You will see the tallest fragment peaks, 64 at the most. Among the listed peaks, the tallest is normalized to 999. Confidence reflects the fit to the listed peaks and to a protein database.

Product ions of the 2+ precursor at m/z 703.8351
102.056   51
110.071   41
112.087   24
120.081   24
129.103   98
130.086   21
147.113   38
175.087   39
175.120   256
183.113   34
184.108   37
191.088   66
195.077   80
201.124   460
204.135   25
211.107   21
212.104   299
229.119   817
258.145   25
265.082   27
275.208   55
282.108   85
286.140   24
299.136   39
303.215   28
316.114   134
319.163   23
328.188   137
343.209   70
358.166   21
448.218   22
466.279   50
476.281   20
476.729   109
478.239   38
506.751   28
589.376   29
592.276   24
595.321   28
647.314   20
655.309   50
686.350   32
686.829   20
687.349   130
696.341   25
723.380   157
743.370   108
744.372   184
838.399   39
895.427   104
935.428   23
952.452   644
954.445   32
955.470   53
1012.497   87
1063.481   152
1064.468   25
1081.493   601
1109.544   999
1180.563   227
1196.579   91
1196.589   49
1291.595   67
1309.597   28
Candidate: NPSPGPNPSSEPAR - 90%
Formula: C58H91N19O22
Theoretical neutral mass: 1405.6586 Da
Error: -2.1 ppm
Bonds covered: 6 of 13
Organism: Streptomyces rimosus
Neutral mass: 1405.656 Da
Stretches of unproven order: N1-P2, P4-N7, P8-S10, P12-A13
Assignments:
| m/z | ion |
|---|---|
| 102.056 | Imm-E |
| 112.087 | Imm-R-17 |
| 175.120 | y_1 |
| 184.108 | a_2 |
| 195.077 | b_2-17 |
| 212.104 | b_2 |
| 282.108 | b_3-17 |
| 299.136 | b_3 |
| 343.209 | y_3 |
| 743.370 | y_7 |
| 935.428 | b_10 |
| 1064.468 | b_11 |

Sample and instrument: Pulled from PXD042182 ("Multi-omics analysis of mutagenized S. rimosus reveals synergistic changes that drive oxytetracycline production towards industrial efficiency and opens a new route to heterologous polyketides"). Biological source: Streptomyces rimosus subsp. rimosus. For digestion, trypsin was used. MS/MS acquired on Q Exactive HF. The peak lists were processed by MaxQuant, which moves fragments of known charge to their 1+ m/z.